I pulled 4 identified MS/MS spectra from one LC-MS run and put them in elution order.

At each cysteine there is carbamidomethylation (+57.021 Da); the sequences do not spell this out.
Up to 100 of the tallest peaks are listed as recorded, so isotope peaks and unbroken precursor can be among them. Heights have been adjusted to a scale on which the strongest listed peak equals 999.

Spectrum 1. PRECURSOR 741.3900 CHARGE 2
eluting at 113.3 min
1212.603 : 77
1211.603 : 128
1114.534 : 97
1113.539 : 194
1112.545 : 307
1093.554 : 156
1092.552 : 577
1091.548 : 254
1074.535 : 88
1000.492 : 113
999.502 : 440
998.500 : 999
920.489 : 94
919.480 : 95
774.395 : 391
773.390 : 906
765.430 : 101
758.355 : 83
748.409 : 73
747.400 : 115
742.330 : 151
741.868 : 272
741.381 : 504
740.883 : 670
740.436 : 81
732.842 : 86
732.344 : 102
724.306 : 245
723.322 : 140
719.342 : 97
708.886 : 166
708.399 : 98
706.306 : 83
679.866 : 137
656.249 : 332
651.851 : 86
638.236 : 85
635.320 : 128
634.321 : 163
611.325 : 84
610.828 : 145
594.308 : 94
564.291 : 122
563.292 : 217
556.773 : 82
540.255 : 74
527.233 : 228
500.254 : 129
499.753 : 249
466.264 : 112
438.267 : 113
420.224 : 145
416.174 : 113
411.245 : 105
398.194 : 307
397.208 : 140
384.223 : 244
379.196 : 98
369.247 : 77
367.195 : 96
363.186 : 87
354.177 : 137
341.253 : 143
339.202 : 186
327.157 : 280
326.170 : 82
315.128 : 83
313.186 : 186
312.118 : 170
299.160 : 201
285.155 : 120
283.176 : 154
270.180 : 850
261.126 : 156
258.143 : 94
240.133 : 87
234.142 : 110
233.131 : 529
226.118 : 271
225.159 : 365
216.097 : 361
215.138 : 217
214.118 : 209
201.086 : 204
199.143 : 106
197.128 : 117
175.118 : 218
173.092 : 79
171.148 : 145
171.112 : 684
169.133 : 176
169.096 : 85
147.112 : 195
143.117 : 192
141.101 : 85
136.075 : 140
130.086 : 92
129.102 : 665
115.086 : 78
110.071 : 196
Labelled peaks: y1 = 147.11, y2 = 234.14, y3 = 420.22, y6 = 773.39, y8 = 998.50, y8^2+ = 499.75, y9 = 1112.55, y9^2+ = 556.77, y10 = 1211.60, b2 = 171.11, b3 = 270.18, b4 = 369.25, b7 = 708.40, y1-H2O = 129.10, y1-NH3 = 130.09, b5-NH3 = 466.26, a2 = 143.12, a4 = 341.25, internal VVN = 313.19, internal QPQ = 354.18, internal AVVN = 384.22, internal PQQW = 540.26, y8^2+ iso1 = 500.25, y6 iso1 = 774.40, y8 iso1 = 999.50, y9 iso1 = 1113.54, y9 iso2 = 1114.53, y10 iso1 = 1212.60
Candidate sequences:
1. VAVVNPQPQQWSK selected as M+1: 90%
Protein match: Ras-associated and pleckstrin homology domains-containing protein 1 (RAPH1, Q70E73) | Protein's organism: Homo sapiens | Order not shown by the fragments: V1-A2, P6-Q7, P8-Q10

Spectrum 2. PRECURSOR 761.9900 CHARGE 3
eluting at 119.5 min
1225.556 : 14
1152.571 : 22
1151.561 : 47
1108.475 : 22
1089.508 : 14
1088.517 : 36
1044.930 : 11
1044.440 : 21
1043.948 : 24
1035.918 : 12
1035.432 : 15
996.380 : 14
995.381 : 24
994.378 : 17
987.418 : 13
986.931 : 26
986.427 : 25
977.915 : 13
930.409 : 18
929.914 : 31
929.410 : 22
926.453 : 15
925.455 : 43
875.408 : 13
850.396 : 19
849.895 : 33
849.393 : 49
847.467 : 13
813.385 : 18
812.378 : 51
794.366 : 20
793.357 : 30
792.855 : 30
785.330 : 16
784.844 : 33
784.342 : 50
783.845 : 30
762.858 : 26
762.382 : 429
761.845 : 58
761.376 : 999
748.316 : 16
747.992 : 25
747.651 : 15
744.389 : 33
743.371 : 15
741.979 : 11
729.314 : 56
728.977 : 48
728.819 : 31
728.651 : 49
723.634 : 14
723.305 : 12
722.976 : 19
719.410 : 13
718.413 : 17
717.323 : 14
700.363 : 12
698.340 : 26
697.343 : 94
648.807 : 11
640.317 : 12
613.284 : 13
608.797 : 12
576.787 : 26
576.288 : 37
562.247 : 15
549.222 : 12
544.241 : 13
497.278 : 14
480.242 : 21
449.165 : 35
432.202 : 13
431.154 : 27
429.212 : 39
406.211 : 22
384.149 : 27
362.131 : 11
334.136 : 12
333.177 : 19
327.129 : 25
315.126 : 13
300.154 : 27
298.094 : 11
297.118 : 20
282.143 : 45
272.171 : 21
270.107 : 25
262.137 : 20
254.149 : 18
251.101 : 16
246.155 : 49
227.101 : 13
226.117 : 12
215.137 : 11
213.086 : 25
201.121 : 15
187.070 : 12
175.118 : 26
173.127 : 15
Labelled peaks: y3 = 406.21, y5 = 640.32, y6 = 697.34, y7 = 812.38, y8 = 925.46, y9 = 1088.52, y10 = 1225.56, y10^2+ = 613.28, y11^2+ = 648.81, y12^2+ = 728.82, y13^2+ = 792.86, y14^2+ = 849.39, y15^2+ = 929.41, y16^2+ = 986.43, y17^2+ = 1043.95, y18^3+ = 728.65, y13-H2O^2+ = 783.85, y13-NH3^2+ = 784.34, y16-NH3^2+ = 977.92, y17-NH3^2+ = 1035.43, internal DGP = 270.11, internal PDN = 327.13, y6 iso1 = 698.34, y13-NH3^2+ iso1 = 784.84, y13^2+ iso1 = 793.36, y7 iso1 = 813.39, y14^2+ iso1 = 849.90, y14^2+ iso2 = 850.40, y8 iso1 = 926.45, y15^2+ iso1 = 929.91, y15^2+ iso2 = 930.41, y16^2+ iso1 = 986.93
Candidate sequences:
1. (carb)-GPDNCIQCAHYIDGPHCVK: 99%
Protein match: Epidermal growth factor receptor (EGFR, P00533) | Protein's organism: Homo sapiens | Order not shown by the fragments: P15-H16, C17-K19

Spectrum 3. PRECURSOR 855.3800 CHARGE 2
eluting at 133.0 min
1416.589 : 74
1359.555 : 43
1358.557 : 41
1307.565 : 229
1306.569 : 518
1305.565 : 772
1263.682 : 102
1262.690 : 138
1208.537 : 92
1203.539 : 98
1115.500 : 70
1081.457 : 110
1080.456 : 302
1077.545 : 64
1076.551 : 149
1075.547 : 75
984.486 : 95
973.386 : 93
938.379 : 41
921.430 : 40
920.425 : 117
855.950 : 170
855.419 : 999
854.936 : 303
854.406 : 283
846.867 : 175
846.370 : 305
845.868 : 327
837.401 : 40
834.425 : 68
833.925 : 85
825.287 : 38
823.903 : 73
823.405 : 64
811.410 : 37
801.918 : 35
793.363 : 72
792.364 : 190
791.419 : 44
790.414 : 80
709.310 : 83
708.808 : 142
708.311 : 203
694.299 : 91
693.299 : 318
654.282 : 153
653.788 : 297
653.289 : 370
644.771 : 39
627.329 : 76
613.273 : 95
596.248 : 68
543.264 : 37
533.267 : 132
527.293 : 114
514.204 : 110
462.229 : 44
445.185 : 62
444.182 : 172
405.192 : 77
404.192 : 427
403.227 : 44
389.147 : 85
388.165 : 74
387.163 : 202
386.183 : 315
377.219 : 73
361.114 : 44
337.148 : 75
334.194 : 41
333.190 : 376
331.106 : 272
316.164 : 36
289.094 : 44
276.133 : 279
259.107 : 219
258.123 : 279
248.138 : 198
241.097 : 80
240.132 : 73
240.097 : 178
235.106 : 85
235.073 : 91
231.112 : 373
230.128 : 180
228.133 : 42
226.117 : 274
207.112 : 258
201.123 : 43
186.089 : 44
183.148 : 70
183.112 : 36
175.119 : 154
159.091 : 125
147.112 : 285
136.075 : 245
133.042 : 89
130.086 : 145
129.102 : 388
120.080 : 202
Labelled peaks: y1 = 147.11, y2 = 333.19, y3 = 462.23, y4 = 533.27, y5 = 693.30, y6 = 792.36, y7 = 920.43, y8 = 1080.46, y10 = 1305.57, y10^2+ = 653.29, b2 = 276.13, b3 = 404.19, y1-H2O = 129.10, y1-NH3 = 130.09, y2-NH3 = 316.16, y9-NH3^2+ = 596.25, y10-NH3^2+ = 644.77, y11-NH3 = 1416.59, y11-H2O^2+ = 708.31, b2-H2O = 258.12, b2-NH3 = 259.11, b3-H2O = 386.18, b3-NH3 = 387.16, b11-H2O = 1358.56, b11-NH3 = 1359.56, a2 = 248.14, prec-H2O^2+ = 845.87, internal QP = 226.12, internal QV = 228.13, internal QC = 289.09, internal CAE = 361.11, internal CQV = 388.17, internal QPQC = 514.20, internal PQCQV = 613.27, imm F = 120.08, imm C(cam) = 133.04, imm W = 159.09, y2 iso1 = 334.19, b3 iso1 = 405.19, y10^2+ iso1 = 653.79, y5 iso1 = 694.30, y11-H2O^2+ iso1 = 708.81, y11-H2O^2+ iso2 = 709.31, y6 iso1 = 793.36, prec-H2O^2+ iso1 = 846.37, prec-H2O^2+ iso2 = 846.87, y7 iso1 = 921.43, y8 iso1 = 1081.46, y10 iso1 = 1306.57, y10 iso2 = 1307.57
Candidate sequences:
1. QFQPQCQVCAEWK selected as M+1: 90%
Protein match: Uncharacterized protein CXorf38 (CXorf38, Q8TB03) | Protein's organism: Homo sapiens | Order not shown by the fragments: Q1-F2, P4-Q5

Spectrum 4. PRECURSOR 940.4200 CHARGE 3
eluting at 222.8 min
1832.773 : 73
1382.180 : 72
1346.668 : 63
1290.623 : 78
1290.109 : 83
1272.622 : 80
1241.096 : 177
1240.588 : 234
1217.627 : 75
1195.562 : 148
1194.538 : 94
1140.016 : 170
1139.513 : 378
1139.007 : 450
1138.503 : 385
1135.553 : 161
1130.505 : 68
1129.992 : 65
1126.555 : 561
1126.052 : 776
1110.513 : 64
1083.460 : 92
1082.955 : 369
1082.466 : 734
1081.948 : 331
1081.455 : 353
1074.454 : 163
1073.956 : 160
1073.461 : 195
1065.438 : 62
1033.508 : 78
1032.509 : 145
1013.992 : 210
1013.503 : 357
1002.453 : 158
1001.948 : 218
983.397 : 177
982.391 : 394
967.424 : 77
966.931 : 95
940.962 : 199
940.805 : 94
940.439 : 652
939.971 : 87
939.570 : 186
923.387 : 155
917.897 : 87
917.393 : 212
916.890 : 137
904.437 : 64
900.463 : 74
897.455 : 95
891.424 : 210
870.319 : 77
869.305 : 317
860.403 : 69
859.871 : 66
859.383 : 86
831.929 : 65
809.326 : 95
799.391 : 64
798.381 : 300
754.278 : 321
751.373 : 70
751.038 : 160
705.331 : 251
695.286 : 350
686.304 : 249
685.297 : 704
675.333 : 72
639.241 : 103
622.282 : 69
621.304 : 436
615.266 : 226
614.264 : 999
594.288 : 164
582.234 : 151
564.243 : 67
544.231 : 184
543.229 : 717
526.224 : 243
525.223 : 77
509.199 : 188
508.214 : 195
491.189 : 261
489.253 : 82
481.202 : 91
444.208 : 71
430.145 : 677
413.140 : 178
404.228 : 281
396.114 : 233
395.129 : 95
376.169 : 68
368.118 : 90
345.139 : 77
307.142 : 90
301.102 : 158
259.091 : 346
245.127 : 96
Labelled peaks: y3 = 404.23, y5 = 705.33, y7 = 891.42, y9 = 1135.55, y10 = 1272.62, y14^2+ = 859.38, y15 = 1832.77, y15^2+ = 916.89, y17^2+ = 1001.95, y19^2+ = 1138.50, y18-NH3^2+ = 1073.46, y19-NH3^2+ = 1129.99, b5-NH3 = 413.14, b6-NH3 = 526.22, y15^2+ iso1 = 917.39, y15^2+ iso2 = 917.90, y17^2+ iso1 = 1002.45, y18-NH3^2+ iso1 = 1073.96, y18-NH3^2+ iso2 = 1074.45, y19^2+ iso1 = 1139.01, y19^2+ iso2 = 1139.51, y19^2+ iso3 = 1140.02
Candidate sequences:
1. SNGGNLLCAVDESNDHMLSVWDWAK selected as M+1: 85%
Protein match: Echinoderm microtubule-associated protein-like 2 (EML2, O95834) | Protein's organism: Homo sapiens | Order not shown by the fragments: S1-L6, L7-C8, A9-V10, E12-D15, M17-L18, S19-V20, W21-D22, W23-K25

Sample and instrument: The sample comes from Homo sapiens. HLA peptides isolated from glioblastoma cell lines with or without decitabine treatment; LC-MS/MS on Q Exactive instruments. Fragmentation type: HCD.